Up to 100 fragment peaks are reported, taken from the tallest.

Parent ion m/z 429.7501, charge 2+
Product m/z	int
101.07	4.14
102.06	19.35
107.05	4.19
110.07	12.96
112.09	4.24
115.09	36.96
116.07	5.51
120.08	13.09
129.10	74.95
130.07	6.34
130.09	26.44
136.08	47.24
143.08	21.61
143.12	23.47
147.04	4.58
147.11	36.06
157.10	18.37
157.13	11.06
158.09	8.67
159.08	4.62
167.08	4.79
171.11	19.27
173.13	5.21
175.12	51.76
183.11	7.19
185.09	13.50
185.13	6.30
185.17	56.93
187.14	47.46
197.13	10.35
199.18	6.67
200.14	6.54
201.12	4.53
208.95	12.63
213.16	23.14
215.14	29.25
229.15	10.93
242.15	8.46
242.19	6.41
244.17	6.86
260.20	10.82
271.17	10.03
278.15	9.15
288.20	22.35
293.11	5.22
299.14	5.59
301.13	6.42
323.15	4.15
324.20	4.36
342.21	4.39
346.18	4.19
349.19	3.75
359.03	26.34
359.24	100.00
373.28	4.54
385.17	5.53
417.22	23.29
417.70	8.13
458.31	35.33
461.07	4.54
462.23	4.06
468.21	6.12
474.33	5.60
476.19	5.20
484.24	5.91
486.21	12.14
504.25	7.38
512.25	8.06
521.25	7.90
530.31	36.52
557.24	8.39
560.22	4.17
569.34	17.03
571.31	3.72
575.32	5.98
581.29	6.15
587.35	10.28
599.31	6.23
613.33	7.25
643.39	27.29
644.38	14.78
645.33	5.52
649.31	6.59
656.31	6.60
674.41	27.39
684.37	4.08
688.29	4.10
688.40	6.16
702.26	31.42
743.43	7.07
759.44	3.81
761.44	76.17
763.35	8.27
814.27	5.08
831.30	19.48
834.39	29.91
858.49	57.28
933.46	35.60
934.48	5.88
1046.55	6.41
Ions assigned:
* 147.11 = y1+
* 260.20 = y2+
* 373.28 = y3+
* 474.33 = y4+
* 674.41 = y6+
* 761.44 = y7+
* 185.09 = b2+
* 385.17 = b4+
* 599.31 = b6+
* 129.10 = y1-H2O+
* 130.09 = y1-NH3+
* 242.19 = y2-H2O+
* 229.15 = y4-NH3++
* 743.43 = y7-H2O+
* 167.08 = b2-H2O+
* 468.21 = b5-H2O+
* 581.29 = b6-H2O+
* 157.10 = a2+
* 571.31 = a6+
* 858.49 = prec+
* 102.06 = imm E
Leading candidate: PSAETLLK
Probability correct: 0.99
Modified residues: none | Precursor mass error: -0.2 ppm | Share of listed intensity explained: 27% | Bonds covered: 6 of 7 | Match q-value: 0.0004 | Protein's organism: Trypanosoma brucei | Neutral mass: 857.486 Da

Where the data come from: In terms of species, the sample is from Trypanosoma brucei. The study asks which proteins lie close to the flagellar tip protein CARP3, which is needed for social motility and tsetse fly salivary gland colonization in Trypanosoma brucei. Recorded for this sample: material: cells; time: bloodstream form. Enzyme used for proteolysis: trypsin. These spectra were measured on Q Exactive. The software merged each recognised isotope cluster into one peak at charge 1.